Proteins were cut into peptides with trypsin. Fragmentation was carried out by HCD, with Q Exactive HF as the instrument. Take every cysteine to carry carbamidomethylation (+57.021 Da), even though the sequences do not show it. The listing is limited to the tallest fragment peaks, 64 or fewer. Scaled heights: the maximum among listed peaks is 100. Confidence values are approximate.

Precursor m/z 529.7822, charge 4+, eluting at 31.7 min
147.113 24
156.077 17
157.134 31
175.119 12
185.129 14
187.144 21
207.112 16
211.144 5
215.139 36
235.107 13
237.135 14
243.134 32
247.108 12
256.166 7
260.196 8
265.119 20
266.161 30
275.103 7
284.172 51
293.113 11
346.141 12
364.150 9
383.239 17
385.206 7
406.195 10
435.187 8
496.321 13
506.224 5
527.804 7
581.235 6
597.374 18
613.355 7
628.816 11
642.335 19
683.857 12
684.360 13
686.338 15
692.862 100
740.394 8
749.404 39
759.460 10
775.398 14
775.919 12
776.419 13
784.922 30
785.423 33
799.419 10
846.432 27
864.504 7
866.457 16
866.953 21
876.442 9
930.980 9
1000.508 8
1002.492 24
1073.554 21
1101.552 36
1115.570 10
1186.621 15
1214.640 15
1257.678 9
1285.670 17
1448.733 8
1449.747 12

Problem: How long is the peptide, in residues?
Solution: Peptide length = 19 residues.

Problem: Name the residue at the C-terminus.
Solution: That is lysine (K).

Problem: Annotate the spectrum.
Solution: 147.113 [y1], 256.166 [b3], 266.161 [y2-H2O], 284.172 [y2], 346.141 [internal EYA-H2O], 364.150 [internal EYA], 383.239 [y3], 385.206 [b4], 406.195 [internal IEY], 496.321 [y4], 527.804 [y9++], 597.374 [y5], 642.335 [y11++], 683.857 [y12-H2O++], 684.360 [y12-H2O++ 13C], 692.862 [y12++], 740.394 [y13-H2O++], 749.404 [y13++], 775.919 [y14-H2O++], 776.419 [y14-NH3++], 784.922 [y14++], 785.423 [y14++ 13C], 866.457 [y15++], 866.953 [y15++ 13C], 930.980 [y16++]

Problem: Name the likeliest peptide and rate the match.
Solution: AAIEYAITNDRDSVTLVHK
Probability: 0.99
Could also be: n/a

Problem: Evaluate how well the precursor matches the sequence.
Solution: With a calculated m/z of 529.7813, the error comes to +1.7 ppm.

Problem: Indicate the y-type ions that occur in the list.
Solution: y1, y2, y3, y4, y5, y9, y11, y12, y13, y14, y15 and y16.

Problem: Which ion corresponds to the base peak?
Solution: That's y12++ at m/z 692.862, in other words the last 12 residues (TNDRDSVTLVHK), charge 2+.

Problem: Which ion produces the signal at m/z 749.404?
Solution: The peak at m/z 749.404 is the ion y13++, which here means the last 13 residues (ITNDRDSVTLVHK), charge 2+.